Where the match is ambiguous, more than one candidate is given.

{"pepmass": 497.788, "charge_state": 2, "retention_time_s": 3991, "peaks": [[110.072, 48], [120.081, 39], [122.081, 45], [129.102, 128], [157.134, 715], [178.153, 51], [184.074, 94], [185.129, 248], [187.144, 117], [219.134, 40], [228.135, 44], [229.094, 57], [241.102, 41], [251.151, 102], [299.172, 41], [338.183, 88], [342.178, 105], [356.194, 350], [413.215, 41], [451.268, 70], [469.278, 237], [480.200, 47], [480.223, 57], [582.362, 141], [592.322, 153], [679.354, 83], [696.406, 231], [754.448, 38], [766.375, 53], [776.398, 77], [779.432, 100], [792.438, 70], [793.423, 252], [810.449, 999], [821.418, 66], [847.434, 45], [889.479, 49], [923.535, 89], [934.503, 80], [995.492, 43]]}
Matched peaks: 110.072 immonium H, 157.134 a2, 185.129 b2, 219.134 y2, 228.135 LN internal, 229.094 NN internal, 251.151 LH internal, 299.172 b3, 338.183 y3-H2O, 342.178 LNN internal, 356.194 y3, 413.215 b4, 451.268 y4-H2O, 469.278 y4, 582.362 y5, 696.406 y6, 792.438 y7-H2O, 793.423 y7-NH3, 810.449 y7, 923.535 y8
Matches:
1) ALNNLLHSL, very high
PTMs: none | Chemical formula: C44H75N13O13 | Calculated mass: 993.5607 Da | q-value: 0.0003 | Species: Homo sapiens | Order not fixed by the main ion series: S8-L9

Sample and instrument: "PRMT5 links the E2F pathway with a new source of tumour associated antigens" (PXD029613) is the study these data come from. This sample is of Homo sapiens origin. The peptides were not produced by a protease digestion step. MS used: Orbitrap Fusion Lumos.